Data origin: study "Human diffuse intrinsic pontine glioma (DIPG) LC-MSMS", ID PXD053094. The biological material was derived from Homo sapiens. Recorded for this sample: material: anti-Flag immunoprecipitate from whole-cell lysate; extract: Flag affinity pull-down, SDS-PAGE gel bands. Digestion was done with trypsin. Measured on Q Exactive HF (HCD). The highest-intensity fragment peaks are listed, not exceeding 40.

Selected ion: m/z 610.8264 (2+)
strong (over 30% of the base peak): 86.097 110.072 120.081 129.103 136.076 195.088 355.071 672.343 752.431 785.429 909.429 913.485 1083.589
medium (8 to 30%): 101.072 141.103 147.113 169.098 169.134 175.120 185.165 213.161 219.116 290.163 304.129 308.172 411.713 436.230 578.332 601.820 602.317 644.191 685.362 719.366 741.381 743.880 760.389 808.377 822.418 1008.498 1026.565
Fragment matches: 86.097 -> imm. L/I, 101.072 -> imm. Q, 110.072 -> imm. H, 175.120 -> y1, 195.088 -> b2, 290.163 -> b3-H2O, 308.172 -> b3, 436.230 -> b4, 601.820 -> parent-H2O(2+), 602.317 -> parent-NH3(2+), 672.343 -> y7, 785.429 -> y8, 913.485 -> y9, 1026.565 -> y10, 1083.589 -> y11
Putative IDs:
1) HGLQLGAQSPGR 0.99
Formula: C51H85N19O16; Mass error: -3.2 ppm; Intensity explained: 47%; Cleavages seen: 6 of 11; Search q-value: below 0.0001; From protein: Zinc finger protein 687 (ZNF687, Q8N1G0); Residues: 1049-1060; Protein's organism: Homo sapiens